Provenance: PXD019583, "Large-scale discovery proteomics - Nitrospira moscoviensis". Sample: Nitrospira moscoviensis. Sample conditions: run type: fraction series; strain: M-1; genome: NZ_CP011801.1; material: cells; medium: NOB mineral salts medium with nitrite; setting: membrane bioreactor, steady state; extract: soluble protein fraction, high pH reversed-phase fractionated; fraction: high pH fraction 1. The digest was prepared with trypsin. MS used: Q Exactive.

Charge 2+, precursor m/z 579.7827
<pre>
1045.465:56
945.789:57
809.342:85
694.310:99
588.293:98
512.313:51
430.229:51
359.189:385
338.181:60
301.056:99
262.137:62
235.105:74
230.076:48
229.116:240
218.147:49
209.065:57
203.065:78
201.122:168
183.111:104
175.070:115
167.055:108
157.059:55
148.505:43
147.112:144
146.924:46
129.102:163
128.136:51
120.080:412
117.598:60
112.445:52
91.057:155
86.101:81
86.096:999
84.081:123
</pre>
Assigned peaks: 86.096 = L/I immonium, 359.189 = y3, 229.116 = b2, 201.122 = a2, 129.102 = y1-H2O, 147.112 = y1, 84.081 = K-NH3 immonium, 588.293 = y6, 262.137 = y2, 1045.465 = y10, 430.229 = y4, 230.076 = int ND
Best candidate: IDLNDTGAPDK
P(correct): 0.99
PTMs: none; Formula: C48H79N13O20; Share of listed intensity explained: 56%; Backbone bonds with an ion: 7 of 10; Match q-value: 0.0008; Measured neutral mass: 1157.551 Da